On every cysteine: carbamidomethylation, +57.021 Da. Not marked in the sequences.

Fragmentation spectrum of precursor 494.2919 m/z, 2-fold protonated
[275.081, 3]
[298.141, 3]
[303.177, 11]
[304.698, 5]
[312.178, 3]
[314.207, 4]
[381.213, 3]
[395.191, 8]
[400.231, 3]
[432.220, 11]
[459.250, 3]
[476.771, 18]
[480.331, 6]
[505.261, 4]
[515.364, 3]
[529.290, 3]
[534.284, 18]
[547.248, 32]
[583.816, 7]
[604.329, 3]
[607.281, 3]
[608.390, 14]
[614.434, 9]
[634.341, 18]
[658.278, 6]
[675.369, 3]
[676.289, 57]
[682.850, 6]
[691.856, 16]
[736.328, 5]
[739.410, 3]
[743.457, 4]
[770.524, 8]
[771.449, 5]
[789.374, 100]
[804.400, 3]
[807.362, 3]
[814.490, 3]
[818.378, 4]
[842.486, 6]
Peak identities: 275.081: b(3), 515.364: y(4), 614.434: y(5), 770.524: y(7)
Rank 1: GCGVVVLKR
Certainty: 75%
Other candidates: none of these, 25%

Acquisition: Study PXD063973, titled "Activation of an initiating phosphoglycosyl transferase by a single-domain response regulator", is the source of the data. Derived from Myxococcus xanthus DK 1622. The sample: strain: DK1622 background; material: cells. Enzyme: trypsin. Run on Orbitrap Exploris 480, fragmented with HCD.